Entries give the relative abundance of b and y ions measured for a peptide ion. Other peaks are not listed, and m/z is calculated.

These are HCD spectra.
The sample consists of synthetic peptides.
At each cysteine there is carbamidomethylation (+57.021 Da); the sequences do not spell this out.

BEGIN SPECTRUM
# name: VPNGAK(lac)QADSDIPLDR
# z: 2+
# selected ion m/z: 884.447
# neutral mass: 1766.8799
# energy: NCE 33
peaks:
500.283	1.00 (y4)
613.367	0.59 (y5)
1001.490	0.53 (y9)
175.119	0.44 (y1)
1129.548	0.43 (y10)
1329.664	0.35 (y11)
815.426	0.33 (y7)
930.453	0.30 (y8)
1457.723	0.20 (y13)
1400.702	0.12 (y12)
728.394	0.11 (y6)
197.128	0.07 (b2)
311.171	0.04 (b3)
290.146	0.04 (y2)
665.336	0.04 (y11++)
END SPECTRUM

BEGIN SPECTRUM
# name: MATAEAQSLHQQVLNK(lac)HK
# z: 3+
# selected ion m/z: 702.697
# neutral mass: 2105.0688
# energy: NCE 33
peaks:
801.939	1.00 (y13++)
952.503	0.74 (y16++)
901.979	0.66 (y15++)
866.460	0.65 (y14++)
203.085	0.62 (b2)
703.308	0.53 (b7)
988.021	0.42 (y17++)
1203.659	0.38 (y9)
284.172	0.32 (y2)
711.415	0.30 (y5)
304.133	0.30 (b3)
1066.600	0.27 (y8)
598.331	0.27 (y4)
602.333	0.23 (y9++)
938.542	0.21 (y7)
810.483	0.20 (y6)
766.421	0.19 (y12++)
147.113	0.18 (y1)
484.288	0.16 (y3)
1403.775	0.13 (y11)
658.875	0.06 (y10++)
1316.743	0.06 (y10)
375.170	0.05 (b4)
END SPECTRUM

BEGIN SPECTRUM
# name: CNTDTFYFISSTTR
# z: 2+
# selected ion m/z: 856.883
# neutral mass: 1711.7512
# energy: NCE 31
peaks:
811.431	1.00 (y7)
175.119	0.91 (y1)
974.494	0.90 (y8)
551.278	0.78 (y5)
275.081	0.70 (b2)
1222.610	0.52 (y10)
1121.563	0.47 (y9)
664.362	0.41 (y6)
1337.637	0.35 (y11)
464.246	0.33 (y4)
376.129	0.25 (b3)
1438.685	0.24 (y12)
739.272	0.15 (b6)
491.155	0.14 (b4)
377.214	0.10 (y3)
592.203	0.07 (b5)
1249.519	0.02 (b10)
1552.728	0.02 (y13)
902.335	0.02 (b7)
406.219	0.01 (y7++)
END SPECTRUM

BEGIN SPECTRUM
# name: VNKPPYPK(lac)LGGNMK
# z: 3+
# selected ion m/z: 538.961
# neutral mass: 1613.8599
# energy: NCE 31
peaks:
637.334	1.00 (y11++)
916.492	0.46 (y8)
619.323	0.43 (y6)
506.239	0.42 (y5)
458.750	0.38 (y8++)
701.382	0.22 (y12++)
147.113	0.20 (y1)
1176.608	0.17 (y10)
1273.661	0.15 (y11)
540.281	0.14 (y9++)
214.119	0.14 (b2)
819.439	0.12 (y7)
758.403	0.12 (y13++)
699.382	0.11 (b6)
439.266	0.09 (b4)
449.218	0.08 (y4)
278.153	0.07 (y2)
996.551	0.06 (b8)
392.196	0.04 (y3)
536.319	0.04 (b5)
796.435	0.04 (b7)
588.808	0.04 (y10++)
268.663	0.03 (b5++)
498.779	0.03 (b8++)
1079.555	0.03 (y9)
220.137	0.03 (b4++)
310.165	0.02 (y6++)
342.214	0.02 (b3)
410.223	0.01 (y7++)
555.321	0.01 (b9++)
END SPECTRUM

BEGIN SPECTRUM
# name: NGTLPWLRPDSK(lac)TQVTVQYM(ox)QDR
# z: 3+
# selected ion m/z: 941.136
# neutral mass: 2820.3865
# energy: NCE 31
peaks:
1218.602	1.00 (y19++)
273.119	0.71 (b3)
175.119	0.58 (y1)
1056.478	0.53 (y8)
172.072	0.35 (b2)
955.430	0.32 (y7)
856.362	0.30 (y6)
728.303	0.29 (y5)
1155.546	0.27 (y9)
386.203	0.17 (b4)
1275.145	0.15 (y20++)
418.204	0.13 (y3)
938.521	0.13 (b8)
565.240	0.11 (y4)
769.902	0.09 (b13++)
1437.749	0.08 (b12)
1671.801	0.08 (y13)
1266.631	0.07 (b21++)
1150.600	0.05 (b10)
1384.653	0.05 (y11)
833.931	0.04 (b14++)
428.685	0.04 (y6++)
483.256	0.04 (b5)
782.420	0.04 (b7)
1170.076	0.04 (y18++)
478.219	0.03 (y7++)
1237.632	0.03 (b11)
1666.855	0.03 (b14)
1538.796	0.02 (b13)
290.146	0.02 (y2)
933.989	0.02 (b16++)
1047.553	0.02 (b18++)
1077.036	0.01 (y17++)
983.523	0.01 (b17++)
1786.828	0.01 (y14)
719.378	0.01 (b12++)
END SPECTRUM

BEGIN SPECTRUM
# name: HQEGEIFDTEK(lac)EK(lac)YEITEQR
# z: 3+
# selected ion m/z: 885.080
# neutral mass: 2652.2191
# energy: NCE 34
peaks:
938.458	1.00 (y7)
533.268	0.71 (y4)
775.394	0.67 (y6)
646.352	0.55 (y5)
1138.574	0.54 (y8)
303.178	0.48 (y2)
1267.616	0.45 (y9)
694.315	0.43 (b6)
581.231	0.32 (b5)
956.411	0.31 (b8)
175.119	0.30 (y1)
1186.501	0.29 (b10)
841.384	0.24 (b7)
1515.660	0.24 (b12)
432.220	0.24 (y3)
266.125	0.24 (b2)
1467.733	0.16 (y10)
1386.617	0.12 (b11)
1057.458	0.11 (b9)
395.167	0.07 (b3)
452.189	0.04 (b4)
1111.510	0.04 (b17++)
1715.776	0.03 (b13)
569.791	0.03 (y8++)
1596.775	0.02 (y11)
529.233	0.02 (b9++)
858.392	0.02 (b13++)
END SPECTRUM